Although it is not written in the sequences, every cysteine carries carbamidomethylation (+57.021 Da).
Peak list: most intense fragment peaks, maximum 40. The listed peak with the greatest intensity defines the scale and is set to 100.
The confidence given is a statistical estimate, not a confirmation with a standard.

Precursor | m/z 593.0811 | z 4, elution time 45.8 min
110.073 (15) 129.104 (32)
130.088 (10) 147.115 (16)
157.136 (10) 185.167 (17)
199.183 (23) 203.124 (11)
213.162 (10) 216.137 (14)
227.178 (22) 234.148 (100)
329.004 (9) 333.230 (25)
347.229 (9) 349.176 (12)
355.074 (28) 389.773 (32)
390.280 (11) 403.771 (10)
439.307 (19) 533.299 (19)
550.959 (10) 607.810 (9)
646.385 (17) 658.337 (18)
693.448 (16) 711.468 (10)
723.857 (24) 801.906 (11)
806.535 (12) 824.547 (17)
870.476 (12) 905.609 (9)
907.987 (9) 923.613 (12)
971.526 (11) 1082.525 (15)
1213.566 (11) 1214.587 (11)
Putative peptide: EAKRLLLVMTDQTSHLALDSK - 0.99
Elemental formula: C102H177N29O33S
Mass error: +7.1 ppm
Explained intensity: 68%
Organism: Homo sapiens
Neutral mass: 2368.295 Da
Residues the ladder does not order: E1-L7, D11-Q12, S14-H15, A17-L18
Fragment annotation: 110.073 [H immonium], 129.104 [y1-H2O], 130.088 [y1-NH3], 147.115 [y1], 185.167 [internal LV-CO], 199.183 [internal LL-CO], 213.162 [internal LV], 216.137 [y2-H2O], 227.178 [internal LL], 234.148 [y2], 347.229 [b6-H2O²⁺], 349.176 [y3], 403.771 [b7-H2O²⁺], 533.299 [y5], 607.810 [y11²⁺], 646.385 [y6], 658.337 [y12²⁺], 693.448 [b6-H2O], 723.857 [y13²⁺], 806.535 [b7-H2O], 824.547 [b7], 870.476 [y8], 905.609 [b8-H2O], 923.613 [b8], 971.526 [y9]

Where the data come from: The sample was obtained from Homo sapiens. For digestion, trypsin was used. Precursors were fragmented using HCD.